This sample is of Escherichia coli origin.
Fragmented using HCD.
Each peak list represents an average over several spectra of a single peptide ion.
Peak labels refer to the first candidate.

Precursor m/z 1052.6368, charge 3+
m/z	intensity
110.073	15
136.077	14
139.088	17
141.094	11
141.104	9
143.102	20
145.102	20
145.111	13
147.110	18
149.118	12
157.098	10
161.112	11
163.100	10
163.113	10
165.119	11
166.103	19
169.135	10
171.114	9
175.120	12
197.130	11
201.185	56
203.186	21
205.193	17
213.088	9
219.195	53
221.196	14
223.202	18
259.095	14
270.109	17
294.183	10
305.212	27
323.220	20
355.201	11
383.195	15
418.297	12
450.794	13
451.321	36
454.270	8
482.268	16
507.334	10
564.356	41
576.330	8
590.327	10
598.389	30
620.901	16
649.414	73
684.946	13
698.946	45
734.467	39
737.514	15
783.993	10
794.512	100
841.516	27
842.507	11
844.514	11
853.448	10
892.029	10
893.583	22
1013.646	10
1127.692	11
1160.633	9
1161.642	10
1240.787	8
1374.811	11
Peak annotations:
451.321  y1 +K[iTRAQ8plex]
598.389  y2 +F
794.512  y4 +PV
893.583  y5 +V
737.514  b1 +[iTRAQ8plex]-K[iTRAQ8plex]
450.794  b2(2+) +Y
1013.646  b3 +I
507.334  b3(2+)
1127.692  b4 +N
564.356  b4(2+)
1240.787  b5 +I
620.901  b5(2+)
649.414  b6(2+) +G
698.946  b7(2+) +V
734.467  b8(2+) +A
783.993  b9(2+) +V
841.516  b10(2+) +D
892.029  b11(2+) +T
157.098  GV internal
169.135  VP-28 internal
171.114  IG internal
197.130  VP internal
136.077  imm Y
305.212  cleaved tag
ID: [iTRAQ8plex]-K[iTRAQ8plex]YINIGVAVDTPNGLVVPVFK[iTRAQ8plex] - 99%
Modified residues: an iTRAQ 8-plex tag on the N-terminus, an iTRAQ 8-plex tag on K1 and an iTRAQ 8-plex tag on K21
Matched intensity: 49%
Protein: Dihydrolipoyllysine-residue acetyltransferase component of pyruvate dehydrogenase complex (aceF, P06959)